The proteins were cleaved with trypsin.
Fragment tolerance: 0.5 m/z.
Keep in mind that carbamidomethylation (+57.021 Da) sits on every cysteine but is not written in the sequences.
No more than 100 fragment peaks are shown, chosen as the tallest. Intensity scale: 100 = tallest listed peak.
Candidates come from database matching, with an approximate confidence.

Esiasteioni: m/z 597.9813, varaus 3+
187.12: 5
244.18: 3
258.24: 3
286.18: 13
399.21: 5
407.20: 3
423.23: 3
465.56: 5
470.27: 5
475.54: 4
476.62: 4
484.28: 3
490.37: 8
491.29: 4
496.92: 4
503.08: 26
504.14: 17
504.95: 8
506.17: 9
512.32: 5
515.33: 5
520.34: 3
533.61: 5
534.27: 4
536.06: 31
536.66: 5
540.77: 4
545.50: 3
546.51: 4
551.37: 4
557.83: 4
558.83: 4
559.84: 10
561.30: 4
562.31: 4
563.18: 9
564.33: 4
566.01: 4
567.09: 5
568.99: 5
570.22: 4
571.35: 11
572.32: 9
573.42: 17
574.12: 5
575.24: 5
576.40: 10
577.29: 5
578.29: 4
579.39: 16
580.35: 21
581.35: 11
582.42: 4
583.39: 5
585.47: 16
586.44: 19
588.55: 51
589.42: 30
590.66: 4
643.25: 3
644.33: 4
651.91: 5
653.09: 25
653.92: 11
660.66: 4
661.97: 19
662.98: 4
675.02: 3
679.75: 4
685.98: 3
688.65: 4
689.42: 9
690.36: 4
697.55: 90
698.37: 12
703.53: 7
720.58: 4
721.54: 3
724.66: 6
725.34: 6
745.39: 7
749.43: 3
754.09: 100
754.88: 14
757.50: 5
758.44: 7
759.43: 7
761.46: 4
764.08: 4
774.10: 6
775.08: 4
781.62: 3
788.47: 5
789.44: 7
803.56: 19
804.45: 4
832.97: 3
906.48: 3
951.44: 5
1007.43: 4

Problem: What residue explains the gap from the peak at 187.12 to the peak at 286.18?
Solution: The peaks are 99.06 apart, matching valine (V) with residue mass 99.07.

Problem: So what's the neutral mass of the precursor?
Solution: 1790.922 Da; that is (m/z − 1.00728) times 3.

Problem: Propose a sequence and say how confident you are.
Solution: DAVLAQQNHYHGGIIR [confident]

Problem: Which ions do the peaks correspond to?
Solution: y5 (515.33) | y11^2 (661.97) | y12^2 (697.55) | y13^2 (754.09) | y13^3 (503.08) | y14^2 (803.56) | y14^3 (536.06) | y15^3 (559.84) | b2 (187.12) | b3 (286.18) | b5 (470.27) | b6-H2O (580.35)

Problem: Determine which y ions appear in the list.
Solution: y5, y11, y12, y13, y14 and y15.

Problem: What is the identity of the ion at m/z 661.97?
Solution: You are looking at y11^2 at m/z 661.97, which corresponds to the last 11 residues (QQNHYHGGIIR), charge 2+.